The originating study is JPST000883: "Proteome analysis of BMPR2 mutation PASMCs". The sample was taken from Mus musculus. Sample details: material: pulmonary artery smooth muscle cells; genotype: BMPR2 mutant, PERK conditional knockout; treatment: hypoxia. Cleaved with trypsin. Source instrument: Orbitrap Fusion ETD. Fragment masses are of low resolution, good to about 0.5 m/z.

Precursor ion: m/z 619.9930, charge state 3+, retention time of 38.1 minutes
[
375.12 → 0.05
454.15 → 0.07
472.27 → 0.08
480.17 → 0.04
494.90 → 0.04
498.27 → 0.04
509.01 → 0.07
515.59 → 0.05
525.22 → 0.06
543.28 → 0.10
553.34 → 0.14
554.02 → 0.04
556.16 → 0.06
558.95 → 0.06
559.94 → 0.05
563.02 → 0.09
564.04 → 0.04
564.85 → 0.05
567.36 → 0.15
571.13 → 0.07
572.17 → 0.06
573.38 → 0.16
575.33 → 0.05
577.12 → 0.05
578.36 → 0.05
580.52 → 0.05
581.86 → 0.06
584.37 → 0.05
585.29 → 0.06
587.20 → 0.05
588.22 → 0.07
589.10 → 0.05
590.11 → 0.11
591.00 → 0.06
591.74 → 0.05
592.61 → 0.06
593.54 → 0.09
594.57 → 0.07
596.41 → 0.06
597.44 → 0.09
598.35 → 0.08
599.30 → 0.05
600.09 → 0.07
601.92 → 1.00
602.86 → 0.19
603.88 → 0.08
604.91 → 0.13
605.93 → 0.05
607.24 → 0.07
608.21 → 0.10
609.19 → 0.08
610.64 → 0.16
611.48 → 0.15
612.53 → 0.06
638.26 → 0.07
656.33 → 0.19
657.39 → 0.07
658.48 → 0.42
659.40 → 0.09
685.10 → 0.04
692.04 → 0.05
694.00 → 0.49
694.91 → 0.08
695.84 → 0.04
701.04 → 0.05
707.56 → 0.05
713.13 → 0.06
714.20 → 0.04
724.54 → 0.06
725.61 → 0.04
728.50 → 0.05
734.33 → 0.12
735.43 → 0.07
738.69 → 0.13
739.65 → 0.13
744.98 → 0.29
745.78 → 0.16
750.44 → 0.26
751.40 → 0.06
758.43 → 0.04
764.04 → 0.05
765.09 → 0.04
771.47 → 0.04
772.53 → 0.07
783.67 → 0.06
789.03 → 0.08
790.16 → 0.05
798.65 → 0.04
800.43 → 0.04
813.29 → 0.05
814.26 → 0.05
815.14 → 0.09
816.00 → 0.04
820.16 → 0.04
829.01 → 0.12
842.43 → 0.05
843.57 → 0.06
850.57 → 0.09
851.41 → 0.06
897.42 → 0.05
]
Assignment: ASAELALGENNEVLKSGR
P(correct): 99%
Theoretical neutral mass: 1856.9592 Da
Precursor error: -1.1 ppm
Explained intensity: 32%
Taxon: Mus musculus
Observed mass: 1856.957 Da
Peak labels:
472.27	b(5)
543.28	b(6)
573.38	y(10)++
601.92	y(11)++
656.33	b(7)
657.39	b(7) 13C
658.48	y(12)++
694.00	y(13)++
750.44	y(14)++
815.14	y(15)++
850.57	y(16)++